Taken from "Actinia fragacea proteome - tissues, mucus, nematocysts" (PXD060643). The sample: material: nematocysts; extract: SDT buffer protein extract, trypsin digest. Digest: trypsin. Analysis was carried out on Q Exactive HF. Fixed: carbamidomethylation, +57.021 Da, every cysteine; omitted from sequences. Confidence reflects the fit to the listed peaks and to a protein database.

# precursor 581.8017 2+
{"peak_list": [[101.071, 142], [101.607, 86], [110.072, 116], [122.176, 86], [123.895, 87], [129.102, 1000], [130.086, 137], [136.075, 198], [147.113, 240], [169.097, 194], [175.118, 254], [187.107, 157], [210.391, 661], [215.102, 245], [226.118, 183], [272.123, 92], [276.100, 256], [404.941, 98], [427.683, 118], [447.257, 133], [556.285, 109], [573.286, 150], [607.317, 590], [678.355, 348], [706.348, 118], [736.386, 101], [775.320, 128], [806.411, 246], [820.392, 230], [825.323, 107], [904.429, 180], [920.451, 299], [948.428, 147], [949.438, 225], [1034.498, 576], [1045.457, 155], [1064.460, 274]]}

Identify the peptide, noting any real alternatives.
1. KNNQAPTFSR, 0.99

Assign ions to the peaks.
Q immonium 101.071 | y1 175.118 | b2-NH3 226.118 | b5 556.285 | parent-NH3²⁺ 573.286 | y5 607.317 | y6 678.355 | y7 806.411 | y8 920.451 | y9 1034.498
Likely co-fragmented peptide: VDENMQTAQK [z=2] - y1 147.113 | b2 215.102 | y4 447.257 | y7 820.392 | y8 949.438 | y9 1064.460